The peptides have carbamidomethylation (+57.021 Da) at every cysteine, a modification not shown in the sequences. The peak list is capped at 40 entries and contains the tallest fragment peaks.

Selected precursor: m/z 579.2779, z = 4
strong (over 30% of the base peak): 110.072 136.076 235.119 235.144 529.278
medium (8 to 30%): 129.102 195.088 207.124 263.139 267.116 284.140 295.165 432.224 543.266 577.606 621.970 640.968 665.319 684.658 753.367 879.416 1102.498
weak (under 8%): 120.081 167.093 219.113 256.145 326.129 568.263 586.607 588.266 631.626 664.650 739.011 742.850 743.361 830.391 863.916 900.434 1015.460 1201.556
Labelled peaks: 295.165 y2, 432.224 y3, 529.278 y4, 753.367 y6, 900.434 y7, 1015.460 y8, 1102.498 y9, 1201.556 y10, 742.850 y12²⁺, 863.916 y15²⁺, 621.970 y16³⁺, 640.968 y17³⁺, 684.658 y18³⁺, 739.011 y19³⁺, 263.139 b2, 588.266 b5, 830.391 b8, 235.144 a2, 167.093 internal-GH-CO, 195.088 internal-GH, 207.124 internal-HP-CO, 235.119 internal-HP, 256.145 internal-PW-CO, 284.140 internal-PW, 326.129 internal-MGH, 110.072 imm(H), 120.081 imm(F), 136.076 imm(Y)
Peptide candidates: {"VYMGHGGKPWVSDFSHPHYL": 0.99}
Modifications: none | Chemical formula: C109H148N28O27S | Monoisotopic mass: 2313.0789 Da | Protein match: Cytosolic non-specific dipeptidase (CNDP2, Q96KP4) | Position in protein: 376-395 | Organism: Homo sapiens | Order not fixed by the main ion series: G6-K8, P9-W10, S15-H16, Y19-L20

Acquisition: The origin of the sample is Homo sapiens. Fragmentation used: HCD.